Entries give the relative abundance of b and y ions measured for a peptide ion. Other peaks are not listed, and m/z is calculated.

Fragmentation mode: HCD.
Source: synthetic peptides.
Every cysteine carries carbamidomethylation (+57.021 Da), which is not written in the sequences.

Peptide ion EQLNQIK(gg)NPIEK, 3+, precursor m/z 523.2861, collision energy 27
peak 147.113 / 200 [y1]
peak 243.650 / 100 [y4²⁺]
peak 258.108 / 130 [b2]
peak 276.155 / 230 [y2]
peak 389.239 / 40 [y3]
peak 421.740 / 769 [y6²⁺]
peak 478.282 / 430 [y7²⁺]
peak 486.292 / 799 [y4]
peak 542.311 / 200 [y8²⁺]
peak 599.333 / 659 [y9²⁺]
peak 600.335 / 999 [y5]
peak 613.294 / 120 [b5]
peak 655.875 / 669 [y10²⁺]
peak 726.378 / 60 [b6]
peak 842.473 / 500 [y6]
peak 955.557 / 230 [y7]
peak 1083.616 / 50 [y8]

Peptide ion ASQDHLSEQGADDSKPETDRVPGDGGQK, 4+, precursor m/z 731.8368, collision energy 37
peak 147.113 / 200 [y1]
peak 159.076 / 80 [b2]
peak 270.114 / 30 [b5²⁺]
peak 275.171 / 40 [y2]
peak 329.661 / 30 [y7²⁺]
peak 332.193 / 40 [y3]
peak 389.214 / 410 [y4]
peak 402.162 / 50 [b4]
peak 434.693 / 40 [b8²⁺]
peak 452.557 / 40 [y13³⁺]
peak 457.246 / 50 [y9²⁺]
peak 495.255 / 30 [y14³⁺]
peak 498.723 / 20 [b9²⁺]
peak 504.241 / 50 [y5]
peak 524.266 / 20 [y15³⁺]
peak 527.233 / 40 [b10²⁺]
peak 539.221 / 250 [b5]
peak 556.248 / 30 [b16³⁺]
peak 561.263 / 50 [y6]
peak 562.608 / 20 [y16³⁺]
peak 565.283 / 110 [y11²⁺]
peak 600.950 / 20 [y17³⁺]
peak 624.629 / 10 [y18³⁺]
peak 629.805 / 70 [y12²⁺]
peak 643.636 / 30 [y19³⁺]
peak 652.305 / 350 [b6]
peak 658.315 / 350 [y7]
peak 678.331 / 999 [y13²⁺]
peak 739.337 / 140 [b7]
peak 742.379 / 70 [y14²⁺]
peak 756.344 / 10 [b21³⁺]
peak 757.384 / 40 [y8]
peak 785.895 / 120 [y15²⁺]
peak 843.408 / 80 [y16²⁺]
peak 868.380 / 150 [b8]
peak 900.922 / 100 [y17²⁺]
peak 913.485 / 70 [y9]
peak 936.440 / 30 [y18²⁺]
peak 964.951 / 90 [y19²⁺]
peak 996.438 / 80 [b9]
peak 1028.512 / 30 [y10]
peak 1053.460 / 90 [b10]
peak 1084.478 / 10 [b20²⁺]
peak 1124.497 / 30 [b11]
peak 1129.560 / 50 [y11]
peak 1137.017 / 20 [y22²⁺]
peak 1182.539 / 70 [b22²⁺]
peak 1239.524 / 30 [b12]
peak 1258.602 / 20 [y12]
peak 1354.551 / 50 [b13]
peak 1355.655 / 250 [y13]
peak 1441.583 / 10 [b14]

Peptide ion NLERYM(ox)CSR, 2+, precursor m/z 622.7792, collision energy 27
peak 175.119 / 420 [y1]
peak 228.134 / 420 [b2]
peak 262.151 / 120 [y2]
peak 357.177 / 100 [b3]
peak 422.182 / 110 [y3]
peak 444.694 / 999 [y6²⁺]
peak 509.216 / 80 [y7²⁺]
peak 513.278 / 220 [b4]
peak 565.758 / 90 [y8²⁺]
peak 569.217 / 70 [y4]
peak 676.341 / 140 [b5]
peak 732.280 / 340 [y5]
peak 823.377 / 100 [b6]
peak 983.407 / 110 [b7]
peak 1070.439 / 180 [b8]

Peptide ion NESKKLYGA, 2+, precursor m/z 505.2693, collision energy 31
peak 147.076 / 619 [y2]
peak 244.093 / 569 [b2]
peak 310.140 / 320 [y3]
peak 331.125 / 70 [b3]
peak 383.727 / 350 [y7²⁺]
peak 448.248 / 240 [y8²⁺]
peak 551.319 / 450 [y5]
peak 679.414 / 310 [y6]
peak 700.399 / 210 [b6]
peak 766.446 / 999 [y7]
peak 863.462 / 140 [b7]
peak 895.488 / 90 [y8]

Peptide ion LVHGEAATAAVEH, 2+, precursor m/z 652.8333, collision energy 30
peak 156.077 / 360 [y1]
peak 213.160 / 20 [b2]
peak 285.119 / 170 [y2]
peak 350.219 / 230 [b3]
peak 384.188 / 70 [y3]
peak 407.240 / 30 [b4]
peak 425.725 / 20 [b9²⁺]
peak 455.225 / 30 [y4]
peak 461.243 / 20 [b10²⁺]
peak 526.262 / 40 [y5]
peak 536.283 / 40 [b5]
peak 546.757 / 999 [y11²⁺]
peak 596.291 / 90 [y12²⁺]
peak 607.320 / 50 [b6]
peak 627.310 / 40 [y6]
peak 678.357 / 50 [b7]
peak 698.347 / 50 [y7]
peak 769.384 / 60 [y8]
peak 779.405 / 20 [b8]
peak 850.442 / 40 [b9]
peak 898.427 / 50 [y9]
peak 921.479 / 110 [b10]
peak 955.448 / 250 [y10]
peak 1020.547 / 70 [b11]
peak 1092.507 / 50 [y11]
peak 1149.590 / 80 [b12]

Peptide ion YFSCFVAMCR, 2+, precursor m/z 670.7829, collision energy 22
peak 175.119 / 60 [y1]
peak 311.139 / 400 [b2]
peak 335.150 / 140 [y2]
peak 398.171 / 60 [b3]
peak 466.190 / 150 [y3]
peak 515.717 / 160 [y8²⁺]
peak 537.227 / 529 [y4]
peak 558.202 / 40 [b4]
peak 589.251 / 60 [y9²⁺]
peak 636.296 / 280 [y5]
peak 705.270 / 60 [b5]
peak 783.364 / 230 [y6]
peak 804.339 / 130 [b6]
peak 875.376 / 50 [b7]
peak 943.395 / 200 [y7]
peak 1030.427 / 999 [y8]
peak 1177.495 / 40 [y9]